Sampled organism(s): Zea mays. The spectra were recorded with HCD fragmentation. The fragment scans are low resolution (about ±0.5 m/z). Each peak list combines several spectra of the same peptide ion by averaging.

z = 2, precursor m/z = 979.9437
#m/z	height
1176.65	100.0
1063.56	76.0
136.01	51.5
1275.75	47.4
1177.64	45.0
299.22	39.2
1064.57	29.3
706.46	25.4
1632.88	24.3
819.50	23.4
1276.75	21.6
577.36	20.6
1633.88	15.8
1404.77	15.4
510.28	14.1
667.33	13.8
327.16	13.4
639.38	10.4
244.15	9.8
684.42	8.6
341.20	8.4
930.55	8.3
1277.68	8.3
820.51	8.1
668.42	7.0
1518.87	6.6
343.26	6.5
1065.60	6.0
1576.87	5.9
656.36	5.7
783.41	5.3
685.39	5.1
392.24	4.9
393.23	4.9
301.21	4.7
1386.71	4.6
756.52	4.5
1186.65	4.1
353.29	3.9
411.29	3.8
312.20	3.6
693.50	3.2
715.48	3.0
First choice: YYGGNEVIDEIEELC(cam)R
Confidence: 0.99
PTMs: carbamidomethylation on C15
Explained intensity: 77%
Order taken from the database: D9-E10, E13-R16
Ions assigned: 299.22: a2, 327.16: b2, 577.36: y4, 656.36: a6, 667.33: b6-NH3, 668.42: b6-NH3 iso1, 684.42: b6, 706.46: y5, 783.41: b7, 819.50: y6, 820.51: y6 iso1, 930.55: y7-H2O, 1063.56: y8, 1064.57: y8 iso1, 1176.65: y9, 1177.64: y9 iso1, 1275.75: y10, 1276.75: y10 iso1, 1386.71: y11-H2O, 1404.77: y11, 1518.87: y12, 1632.88: y14, 1633.88: y14 iso1